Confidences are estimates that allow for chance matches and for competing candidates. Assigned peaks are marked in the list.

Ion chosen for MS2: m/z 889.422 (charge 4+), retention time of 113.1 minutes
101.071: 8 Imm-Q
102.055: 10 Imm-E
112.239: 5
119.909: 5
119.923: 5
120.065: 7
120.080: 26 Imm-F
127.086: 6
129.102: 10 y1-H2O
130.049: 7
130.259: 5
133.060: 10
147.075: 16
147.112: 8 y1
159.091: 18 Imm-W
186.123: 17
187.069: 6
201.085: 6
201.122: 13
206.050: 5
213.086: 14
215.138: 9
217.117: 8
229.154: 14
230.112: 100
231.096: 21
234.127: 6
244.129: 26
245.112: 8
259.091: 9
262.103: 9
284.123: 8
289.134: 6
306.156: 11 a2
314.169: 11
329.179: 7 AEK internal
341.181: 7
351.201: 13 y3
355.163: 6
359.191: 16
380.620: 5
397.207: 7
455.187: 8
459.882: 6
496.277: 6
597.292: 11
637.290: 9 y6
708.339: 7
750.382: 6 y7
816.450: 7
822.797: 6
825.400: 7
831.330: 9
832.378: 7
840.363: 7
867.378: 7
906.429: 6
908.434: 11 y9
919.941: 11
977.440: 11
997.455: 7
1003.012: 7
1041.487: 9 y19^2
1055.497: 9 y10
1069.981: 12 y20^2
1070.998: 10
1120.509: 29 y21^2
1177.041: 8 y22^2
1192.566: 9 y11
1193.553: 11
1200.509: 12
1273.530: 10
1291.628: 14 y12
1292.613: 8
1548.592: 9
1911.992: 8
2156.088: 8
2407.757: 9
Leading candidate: WFNAEKGYGFITGEDGQDVFVHFSAINGDGFK selected as M+2 (confidence 85%); else WFN[Deamidated]AEKGYGFITGEDGQDVFVHFSAINGDGFK selected as M+1 (confidence 5%)
Deamidation and a 13C precursor both add about 1 Da.
Calculated mass: 3551.6422 Da
Matched intensity: 27%
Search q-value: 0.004
Protein match: Cold-shock protein (GXM18_07700, A0ABX6J5K1)
Protein positions: 8-39
Order taken from the database: W1-F10, E14-F20, S24-A25, N27-D29, G30-F31

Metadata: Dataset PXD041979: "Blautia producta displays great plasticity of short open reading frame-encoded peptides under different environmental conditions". This one is from Blautia producta ATCC 27340 = DSM 2950. Recorded for this sample: strain: DSM 2950; genome: CP039126; material: cells; time: exponential phase; medium: YCFA; extract: low-molecular-weight fraction, basic depletion (ACN/TEAB). Peptides were generated by digestion with trypsin. The data were collected using HCD fragmentation.